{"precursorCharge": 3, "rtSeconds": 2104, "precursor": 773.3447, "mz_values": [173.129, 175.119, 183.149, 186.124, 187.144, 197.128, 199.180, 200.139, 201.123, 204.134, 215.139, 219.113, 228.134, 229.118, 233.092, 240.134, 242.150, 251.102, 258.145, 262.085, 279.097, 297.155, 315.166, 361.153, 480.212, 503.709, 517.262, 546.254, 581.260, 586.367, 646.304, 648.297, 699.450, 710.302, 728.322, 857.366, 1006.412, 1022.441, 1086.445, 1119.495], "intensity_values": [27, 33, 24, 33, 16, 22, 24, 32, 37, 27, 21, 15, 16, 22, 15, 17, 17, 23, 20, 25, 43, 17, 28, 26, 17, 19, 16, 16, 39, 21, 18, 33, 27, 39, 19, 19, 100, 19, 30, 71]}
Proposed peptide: YDVTSHSTDIIDNFETM[+15.9949]EGK 90%
Modifications: oxidation on M17 | Precursor error: +2.9 ppm | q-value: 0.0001 | Protein match: Lysine--tRNA ligase (lysS, C7G5P4) | Observed mass: 2317.012 Da | Order not fixed by the main ion series: Y1-D2, V3-D9, D12-N13, M17-E18, G19-K20
Identified fragments: 173.13 internal VT-CO; 186.12 y2-H2O; 201.12 internal VT; 204.13 y2; 229.12 internal DI; 251.10 a2; 279.10 b2; 315.17 y3-H2O; 480.21 y4; 503.71 b9²⁺; 517.26 y5-CH4SO; 581.26 y5; 646.30 y6-CH4SO; 648.30 y11-NH3²⁺; 710.30 y6; 857.37 y7; 1006.41 b9; 1022.44 y9-CH4SO; 1086.45 y9; 1119.50 b10

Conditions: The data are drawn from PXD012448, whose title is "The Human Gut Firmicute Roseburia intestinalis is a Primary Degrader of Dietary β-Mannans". The sample was prepared from Roseburia intestinalis L1-82. Mid-exponential cultures; bead-beating lysis, TCA precipitation, SDS-PAGE cut into five slices, in-gel tryptic digestion, C18 ZipTip desalting; nanoLC-MS/MS on Q Exactive; MaxQuant label-free quantification. Conditions of this sample: strain: L1-82; genome: PRJNA30005; medium: YCFA with 0.5% glucose; time: mid-exponential phase. Enzyme used for proteolysis: trypsin. Setup: Q Exactive, HCD.